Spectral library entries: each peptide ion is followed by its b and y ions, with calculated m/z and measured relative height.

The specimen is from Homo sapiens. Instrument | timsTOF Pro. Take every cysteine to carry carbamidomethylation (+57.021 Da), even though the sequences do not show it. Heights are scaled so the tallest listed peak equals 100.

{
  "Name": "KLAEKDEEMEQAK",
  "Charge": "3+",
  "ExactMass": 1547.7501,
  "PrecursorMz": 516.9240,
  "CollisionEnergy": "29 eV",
  "mz_array": [346.208, 407.719, 475.251, 554.253, 606.292, 618.774, 654.293, 701.830, 710.835, 735.334, 814.430, 864.377, 979.404, 1074.514, 1107.499],
  "intensity_array": [72, 64, 73, 59, 26, 100, 64, 67, 54, 25, 42, 76, 49, 31, 46],
  "assignment": ["y3", "b7^2+", "y4", "y9^2+", "y5", "y10^2+", "y11^2+", "b12^2+", "y12^2+", "y6", "b7", "y7", "y8", "b9", "y9"]
}

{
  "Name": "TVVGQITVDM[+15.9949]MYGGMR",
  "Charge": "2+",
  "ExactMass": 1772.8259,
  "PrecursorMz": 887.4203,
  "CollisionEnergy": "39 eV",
  "mz_array": [201.123, 300.192, 357.213, 363.181, 420.202, 485.272, 583.266, 598.356, 699.404, 714.306, 798.472, 976.369, 1075.437, 1176.485, 1289.569, 1354.638],
  "intensity_array": [80, 94, 55, 100, 78, 77, 97, 62, 37, 54, 66, 36, 55, 54, 37, 43],
  "assignment": ["b2", "b3", "b4", "y3", "y4", "b5", "y5", "b6", "b7", "y6", "b8", "y8", "y9", "y10", "y11", "b12"]
}

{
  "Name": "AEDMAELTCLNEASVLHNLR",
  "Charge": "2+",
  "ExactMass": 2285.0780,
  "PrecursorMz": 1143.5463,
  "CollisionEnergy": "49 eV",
  "mz_array": [316.114, 447.154, 518.192, 539.305, 647.234, 652.389, 751.457, 760.318, 838.489, 861.366, 909.526, 1038.569, 1152.612, 1248.524, 1265.696, 1526.774],
  "intensity_array": [73, 100, 65, 73, 69, 56, 50, 50, 61, 44, 48, 47, 98, 28, 30, 35],
  "assignment": ["b3", "b4", "b5", "y4", "b6", "y5", "y6", "b7", "y7", "b8", "y8", "y9", "y10", "b11", "y11", "y13"]
}

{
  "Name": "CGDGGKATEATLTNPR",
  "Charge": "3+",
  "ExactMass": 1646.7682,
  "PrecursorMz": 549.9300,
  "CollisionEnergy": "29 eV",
  "mz_array": [351.201, 474.198, 487.262, 581.264, 600.346, 601.330, 701.394, 747.309, 1048.436],
  "intensity_array": [30, 56, 70, 55, 34, 51, 100, 49, 62],
  "assignment": ["y6^2+", "b10^2+", "y4", "b12^2+", "y5", "y11^2+", "y6", "b8", "b11"]
}

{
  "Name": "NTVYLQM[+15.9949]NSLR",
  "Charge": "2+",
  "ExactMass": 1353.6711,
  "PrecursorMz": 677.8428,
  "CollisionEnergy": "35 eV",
  "mz_array": [315.166, 478.230, 489.278, 591.314, 636.313, 719.372, 764.372, 877.456, 1040.519],
  "intensity_array": [47, 49, 53, 43, 22, 43, 100, 35, 52],
  "assignment": ["b3", "b4", "y4", "b5", "y5", "b6", "y6", "y7", "y8"]
}

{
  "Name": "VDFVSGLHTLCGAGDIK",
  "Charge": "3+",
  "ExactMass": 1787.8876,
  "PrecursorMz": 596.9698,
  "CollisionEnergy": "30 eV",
  "mz_array": [260.197, 362.171, 461.239, 560.304, 664.835, 714.369, 720.334, 787.903, 845.417, 934.466, 1071.525],
  "intensity_array": [38, 11, 54, 52, 56, 100, 28, 42, 7, 46, 48],
  "assignment": ["y2", "b3", "b4", "y6", "y13^2+", "y14^2+", "y7", "y15^2+", "y16^2+", "y9", "y10"]
}

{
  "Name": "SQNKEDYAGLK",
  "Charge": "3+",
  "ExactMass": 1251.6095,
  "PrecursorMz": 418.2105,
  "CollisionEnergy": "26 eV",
  "mz_array": [317.218, 388.255, 462.245, 519.267, 551.319, 587.278, 666.346, 702.305, 795.388, 865.369, 923.483],
  "intensity_array": [86, 70, 38, 53, 82, 61, 100, 31, 37, 36, 26],
  "assignment": ["y3", "y4", "y8^2+", "y9^2+", "y5", "b5", "y6", "b6", "y7", "b7", "y8"]
}

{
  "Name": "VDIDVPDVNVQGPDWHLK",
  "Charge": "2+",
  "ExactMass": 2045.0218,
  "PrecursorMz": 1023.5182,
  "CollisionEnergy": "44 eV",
  "mz_array": [443.214, 754.362, 852.436, 1066.542, 1504.754, 1603.823],
  "intensity_array": [100, 68, 54, 70, 61, 57],
  "assignment": ["b4", "b7", "y7", "b10", "y13", "y14"]
}

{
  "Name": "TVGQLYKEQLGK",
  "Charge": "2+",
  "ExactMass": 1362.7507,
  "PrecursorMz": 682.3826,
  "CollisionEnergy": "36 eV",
  "mz_array": [574.320, 662.351, 702.414, 865.478, 978.562, 1106.620, 1163.642],
  "intensity_array": [81, 83, 90, 55, 97, 100, 91],
  "assignment": ["y5", "b6", "y6", "y7", "y8", "y9", "y10"]
}

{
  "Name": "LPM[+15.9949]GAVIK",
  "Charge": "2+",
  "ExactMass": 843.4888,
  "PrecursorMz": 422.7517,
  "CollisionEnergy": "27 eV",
  "mz_array": [358.180, 430.302, 486.238, 487.324, 585.307, 634.359, 731.412],
  "intensity_array": [56, 100, 34, 36, 48, 16, 86],
  "assignment": ["b3", "y4", "b5", "y5", "b6", "y6", "y7"]
}

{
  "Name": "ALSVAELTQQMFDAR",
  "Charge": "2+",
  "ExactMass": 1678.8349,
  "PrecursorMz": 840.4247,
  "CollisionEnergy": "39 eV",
  "mz_array": [246.156, 371.229, 508.251, 571.309, 639.292, 767.350, 895.409, 996.457, 1109.541, 1309.620],
  "intensity_array": [82, 100, 98, 43, 65, 75, 60, 46, 53, 45],
  "assignment": ["y2", "b4", "y4", "b6", "y5", "y6", "y7", "y8", "y9", "y11"]
}

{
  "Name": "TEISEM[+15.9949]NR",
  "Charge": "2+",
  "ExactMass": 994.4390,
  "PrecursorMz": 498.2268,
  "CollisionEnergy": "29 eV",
  "mz_array": [231.098, 289.162, 344.182, 431.214, 436.197, 565.240, 652.272, 765.356, 821.335, 894.399],
  "intensity_array": [52, 17, 25, 11, 15, 28, 100, 92, 27, 36],
  "assignment": ["b2", "y2", "b3", "b4", "y3", "y4", "y5", "y6", "b7", "y7"]
}

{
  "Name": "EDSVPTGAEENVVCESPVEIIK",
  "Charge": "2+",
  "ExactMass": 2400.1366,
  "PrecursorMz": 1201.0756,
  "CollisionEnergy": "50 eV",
  "mz_array": [332.109, 431.177, 502.324, 601.392, 629.278, 686.299, 698.445, 757.336, 785.477, 914.519, 1074.550, 1173.618, 1228.533, 1272.687, 1487.632, 1515.772],
  "intensity_array": [99, 48, 82, 100, 54, 59, 76, 70, 52, 28, 48, 52, 54, 47, 45, 8],
  "assignment": ["b3", "b4", "y4", "y5", "b6", "b7", "y6", "b8", "y7", "y8", "y9", "y10", "b12", "y11", "b14", "y13"]
}